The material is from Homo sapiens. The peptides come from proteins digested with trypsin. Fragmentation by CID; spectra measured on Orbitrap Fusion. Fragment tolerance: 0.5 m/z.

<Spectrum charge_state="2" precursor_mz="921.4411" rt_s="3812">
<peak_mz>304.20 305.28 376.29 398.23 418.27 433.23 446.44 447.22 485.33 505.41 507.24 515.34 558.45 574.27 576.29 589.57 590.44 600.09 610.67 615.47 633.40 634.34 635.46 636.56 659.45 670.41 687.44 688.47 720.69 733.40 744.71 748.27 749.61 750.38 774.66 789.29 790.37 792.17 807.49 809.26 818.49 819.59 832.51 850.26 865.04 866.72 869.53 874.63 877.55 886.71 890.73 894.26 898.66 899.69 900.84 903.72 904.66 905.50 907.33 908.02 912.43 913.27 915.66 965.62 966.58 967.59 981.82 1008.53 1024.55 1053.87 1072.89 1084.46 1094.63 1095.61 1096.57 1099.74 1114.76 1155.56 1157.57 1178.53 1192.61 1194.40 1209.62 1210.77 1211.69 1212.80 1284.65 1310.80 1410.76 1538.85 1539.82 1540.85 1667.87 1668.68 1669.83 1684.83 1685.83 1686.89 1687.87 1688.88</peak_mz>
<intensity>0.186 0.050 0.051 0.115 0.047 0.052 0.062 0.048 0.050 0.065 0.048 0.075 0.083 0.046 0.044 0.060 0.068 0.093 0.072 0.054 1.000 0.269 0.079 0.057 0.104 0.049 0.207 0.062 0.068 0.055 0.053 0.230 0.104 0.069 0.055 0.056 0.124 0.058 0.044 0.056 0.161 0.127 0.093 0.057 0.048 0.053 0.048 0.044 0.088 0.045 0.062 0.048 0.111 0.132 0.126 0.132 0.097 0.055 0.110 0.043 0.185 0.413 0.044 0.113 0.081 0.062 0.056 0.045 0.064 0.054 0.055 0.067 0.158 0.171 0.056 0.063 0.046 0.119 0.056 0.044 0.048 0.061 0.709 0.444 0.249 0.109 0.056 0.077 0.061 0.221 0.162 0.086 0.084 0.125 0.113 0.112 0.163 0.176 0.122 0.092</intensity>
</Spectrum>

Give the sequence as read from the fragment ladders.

Converting the precursor at m/z 921.4411 (2+) to neutral mass gives 1840.868 Da.

Take water plus a proton (19.018) as the start and read the y series from the C-terminus:
y2 304.20: +285.18 = maybe E + R, or V + W; order not shown
y3 433.23: +129.03 = E
y5 633.40: +200.17 = maybe A + E, or L/I + S, or T + V; order not shown
y6 748.27: +114.87 = D
y7 877.55: +129.28 = E
y8 1024.55: +147.00 = F
y9 1155.56: +131.01 = M
y10 1284.65: +129.09 = E
Going from the last y ion to the whole peptide (MH+): 557.22 = a gap, not read here

The b series is read from the N-terminus and starts from a proton (1.007):
b? 558.45: +557.44 = a gap, not read here
b? 687.44: +128.99 = E
b? 818.49: +131.05 = M
b? 965.62: +147.13 = F
b? 1094.63: +129.01 = E
b? 1209.62: +114.99 = D
b? 1310.80: +101.18 = T
b? 1538.85: +228.05 = maybe D + L/I, or E + V, or M + P, or N + N; order not shown
b? 1667.87: +129.02 = E
The whole peptide (MH+ - H2O) lies 155.99 above the last b ion, matching R

b 1310.80 plus y 433.23 differs from the neutral mass plus two protons by 98.85 = V

Sequence with mass gaps: [557.44]EMFEDTVEER.

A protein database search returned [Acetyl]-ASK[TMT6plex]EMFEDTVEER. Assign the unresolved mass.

557.44 Da is [Acetyl]-ASK[TMT6plex], whose residues add up to 557.338.
The whole peptide comes to 1840.872 Da, against 1840.868 measured.

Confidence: confident
Ion assignments: 633.40 [y_5] | 1209.62 [b_8] | 1210.77 [b_8+i] | 634.34 [y_5+i] | 748.27 [y_6] | 1538.85 [b_11] | 687.44 [b_4] | 304.20 [y_2] | 912.43 [prec-H2O^2] | 1539.82 [b_11+i] | 818.49 [b_5] | 1094.63 [b_7] | 1155.56 [y_9] | 965.62 [b_6] | 659.45 [a_4] | 877.55 [y_7] | 1667.87 [b_12] | 558.45 [b_3] | 966.58 [b_6+i] | 1310.80 [b_9] | 515.34 [y_4-NH3] | 1024.55 [y_8] | 688.47 [b_4+i] | 1284.65 [y_10] | 433.23 [y_3] | 670.41 [b_4-NH3] | 865.04 [y_12^2] | 1192.61 [b_8-NH3]